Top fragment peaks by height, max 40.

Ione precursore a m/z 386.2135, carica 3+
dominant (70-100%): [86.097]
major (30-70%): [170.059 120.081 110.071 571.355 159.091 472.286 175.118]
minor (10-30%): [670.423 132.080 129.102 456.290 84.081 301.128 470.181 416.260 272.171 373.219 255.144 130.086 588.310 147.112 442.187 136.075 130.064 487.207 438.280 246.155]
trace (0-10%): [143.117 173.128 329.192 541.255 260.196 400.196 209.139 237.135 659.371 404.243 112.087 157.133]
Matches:
  WYHVVVTPR [0.99]
Modifications: none
Monoisotopic mass: 1155.6189 Da
Mass error: -0.2 ppm
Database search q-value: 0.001
Source protein: Large ribosomal subunit protein bL28m (MEDL_50776, A0A8S3TXT4)
Location: 154-162
Species: Mytilus edulis
Stretches of unproven order: W1-Y2
What each peak is: 175.118 is y1, 272.171 is y2, 373.219 is y3, 472.286 is y4, 571.355 is y5, 670.423 is y6, 404.243 is y7 2+, 487.207 is b3, 255.144 is y2-NH3, 400.196 is int. YHV, 110.071 is Imm-H, 112.087 is Imm-R-NH3, 136.075 is Imm-Y, 159.091 is Imm-W

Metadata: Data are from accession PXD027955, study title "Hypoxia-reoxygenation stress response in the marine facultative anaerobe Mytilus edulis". Material from Mytilus edulis was analysed. The sample: material: digestive gland mitochondria; extract: phosphoprotein enrichment; treatment: normoxic control. Digestion protease: trypsin. Note that the instrument was Q Exactive.